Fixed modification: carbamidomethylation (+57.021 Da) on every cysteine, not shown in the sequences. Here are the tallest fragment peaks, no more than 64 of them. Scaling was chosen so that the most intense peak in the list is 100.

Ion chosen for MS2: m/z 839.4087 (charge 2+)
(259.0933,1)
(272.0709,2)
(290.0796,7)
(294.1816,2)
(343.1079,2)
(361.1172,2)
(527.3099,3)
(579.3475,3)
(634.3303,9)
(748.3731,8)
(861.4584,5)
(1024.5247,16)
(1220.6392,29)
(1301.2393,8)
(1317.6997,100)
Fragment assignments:
- b2-18, 272.07
- b2, 290.08
- internal PPV, 294.18
- b3-18, 343.11
- b3, 361.12
- y5, 634.33
- y6, 748.37
- y7, 861.46
- y8, 1024.52
- y10, 1220.64
- y11, 1317.70
Top hit: [Formyl]-M[Oxidation]NAPPVYLNPFTNR (85%)
Formula: C75H112N20O22S
Calculated monoisotopic mass: 1676.7981 Da
Error: +2.8 ppm
Intensity explained: 92%
Bond coverage: 7 of 13
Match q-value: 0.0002
From protein: Cytochrome c oxidase subunit (COX90, Q8LK22)

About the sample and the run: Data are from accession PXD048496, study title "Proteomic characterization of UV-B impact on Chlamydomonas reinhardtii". In terms of species, the sample is from Chlamydomonas reinhardtii. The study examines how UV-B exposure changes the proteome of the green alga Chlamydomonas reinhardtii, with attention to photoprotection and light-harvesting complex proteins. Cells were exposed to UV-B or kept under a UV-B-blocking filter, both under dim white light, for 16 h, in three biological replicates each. Experimental condition: material: cells, membrane-enriched pellet; treatment: UV-B; time: 16 h; medium: High Salt Medium. Protein cleavage by trypsin. Recorded on Q Exactive HF.